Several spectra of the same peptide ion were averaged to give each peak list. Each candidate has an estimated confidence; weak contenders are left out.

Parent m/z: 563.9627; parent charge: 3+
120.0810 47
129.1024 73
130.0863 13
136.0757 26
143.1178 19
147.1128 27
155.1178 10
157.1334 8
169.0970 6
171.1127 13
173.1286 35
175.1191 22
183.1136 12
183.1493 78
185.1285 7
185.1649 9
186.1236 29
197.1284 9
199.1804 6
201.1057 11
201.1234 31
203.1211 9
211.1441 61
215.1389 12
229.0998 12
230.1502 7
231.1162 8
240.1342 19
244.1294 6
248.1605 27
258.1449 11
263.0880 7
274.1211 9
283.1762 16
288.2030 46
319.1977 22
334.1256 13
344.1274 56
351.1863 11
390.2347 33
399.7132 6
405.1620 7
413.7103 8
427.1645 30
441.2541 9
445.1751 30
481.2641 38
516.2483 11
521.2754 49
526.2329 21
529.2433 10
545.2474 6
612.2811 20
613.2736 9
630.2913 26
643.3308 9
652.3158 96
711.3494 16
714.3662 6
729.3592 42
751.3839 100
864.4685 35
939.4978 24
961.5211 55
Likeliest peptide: GKPMDTVPLVMMAATK
Confidence in the match: 0.99
Mods: none
Chemical formula: C73H128N18O21S3
Protein's organism: Escherichia coli
Assignments:
| m/z | ion |
|---|---|
| 147.1128 | y1 +K |
| 248.1605 | y2 +T |
| 319.1977 | y3 +A |
| 390.2347 | y4 +A |
| 521.2754 | y5 +M |
| 652.3158 | y6 +M |
| 751.3839 | y7 +V |
| 864.4685 | y8 +L |
| 961.5211 | y9 +P |
| 481.2641 | y9^2+ |
| 186.1236 | b2 +GK |
| 283.1762 | b3 +P |
| 529.2433 | b5 +MD |
| 630.2913 | b6 +T |
| 729.3592 | b7 +V |
| 413.7103 | b8^2+ +P |
| 939.4978 | b9 +L |
| 129.1024 | y1-H2O |
| 130.0863 | y1-NH3 |
| 230.1502 | y2-H2O |
| 169.0970 | b2-NH3 |
| 612.2811 | b6-H2O |
| 711.3494 | b7-H2O |
| 173.1286 | internal TV-CO |
| 183.1136 | internal TV-H2O |
| 183.1493 | internal PL-CO |
| 197.1284 | internal VP |
| 201.1057 | internal PM-CO |
| 201.1234 | internal TV |
| 203.1211 | internal VM-CO |
| 211.1441 | internal PL |
| 229.0998 | internal PM |
| 231.1162 | internal VM |
| 244.1294 | internal AAT |
| 263.0880 | internal MM |
| 274.1211 | internal MAA |
| 334.1256 | internal MMA |
| 344.1274 | internal PMD |
| 405.1620 | internal MMAA |
| 441.2541 | internal PLVM |
| 445.1751 | internal PMDT |
| 643.3308 | internal PLVMMA |

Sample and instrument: Species of origin: Escherichia coli. Fragmentation type: HCD.